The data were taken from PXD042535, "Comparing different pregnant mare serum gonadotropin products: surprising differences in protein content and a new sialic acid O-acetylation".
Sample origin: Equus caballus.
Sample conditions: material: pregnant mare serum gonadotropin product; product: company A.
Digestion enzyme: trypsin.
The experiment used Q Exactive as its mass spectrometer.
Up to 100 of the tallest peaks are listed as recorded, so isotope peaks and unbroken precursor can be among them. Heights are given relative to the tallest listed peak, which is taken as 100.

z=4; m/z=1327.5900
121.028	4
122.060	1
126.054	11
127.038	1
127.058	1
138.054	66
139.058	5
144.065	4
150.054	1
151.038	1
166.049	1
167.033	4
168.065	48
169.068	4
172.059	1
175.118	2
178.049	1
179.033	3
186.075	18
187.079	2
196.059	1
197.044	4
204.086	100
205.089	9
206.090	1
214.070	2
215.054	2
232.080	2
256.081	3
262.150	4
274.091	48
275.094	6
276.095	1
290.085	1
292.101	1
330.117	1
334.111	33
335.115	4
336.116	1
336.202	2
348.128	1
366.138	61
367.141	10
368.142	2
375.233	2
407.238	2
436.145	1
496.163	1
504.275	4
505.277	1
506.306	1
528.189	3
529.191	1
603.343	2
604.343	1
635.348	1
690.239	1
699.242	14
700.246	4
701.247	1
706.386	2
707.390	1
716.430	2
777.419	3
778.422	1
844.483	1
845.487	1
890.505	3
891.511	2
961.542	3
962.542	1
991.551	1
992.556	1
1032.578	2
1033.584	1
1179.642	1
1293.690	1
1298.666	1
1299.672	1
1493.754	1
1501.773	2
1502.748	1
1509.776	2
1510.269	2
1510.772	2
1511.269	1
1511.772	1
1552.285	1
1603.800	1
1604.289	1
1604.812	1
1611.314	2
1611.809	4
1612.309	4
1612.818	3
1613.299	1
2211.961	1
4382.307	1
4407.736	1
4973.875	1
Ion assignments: 175.118 [y1+ +R], 262.150 [y2+ +S], 375.233 [y3+ +I], 504.275 [y4+ +E], 603.343 [y5+ +V], 716.430 [y6+ +L], 844.483 [y7+ +Q], 991.551 [y8+ +F], 336.202 [b3+ +VVH], 407.238 [b4+ +A], 506.306 [b5+ +V], 706.386 [b7+ +EA], 777.419 [b8+ +A], 890.505 [b9+ +L], 961.542 [b10+ +A], 1032.578 [b11+ +A], 138.054 [HexNAc fragment], 144.065 [HexNAc fragment], 168.065 [HexNAc-2H2O], 186.075 [HexNAc-H2O], 204.086 [HexNAc], 274.091 [NeuAc-H2O], 292.101 [NeuAc], 366.138 [HexHexNAc], 528.189 [Hex2HexNAc], 1509.776 [Y0++], 1611.314 [Y1++], 139.058 [HexNAc fragment isotope], 169.068 [HexNAc-2H2O isotope], 187.079 [HexNAc-H2O isotope], 205.089 [HexNAc isotope], 206.090 [HexNAc 2nd isotope], 275.094 [NeuAc-H2O isotope], 276.095 [NeuAc-H2O 2nd isotope], 367.141 [HexHexNAc isotope], 368.142 [HexHexNAc 2nd isotope], 505.277 [y4+ isotope], 529.191 [Hex2HexNAc isotope], 604.343 [y5+ isotope], 707.390 [b7+ isotope], 778.422 [b8+ isotope], 845.487 [y7+ isotope], 891.511 [b9+ isotope], 962.542 [b10+ isotope], 992.556 [y8+ isotope], 1033.584 [b11+ isotope], 1510.269 [Y0++ isotope], 1510.772 [Y0++ 2nd isotope], 1511.269 [Y0++ 3rd isotope], 1611.809 [Y1++ isotope], 1612.309 [Y1++ 2nd isotope], 1612.818 [Y1++ 3rd isotope]
What it could be: {"VVHAVEAALAAFNAQNNGSYFQLVEISR plus an N-glycan near 2288 Da; its composition is open, taking the precursor as the M+1 isotope peak": "90%"}
Observed mass: 5306.331 Da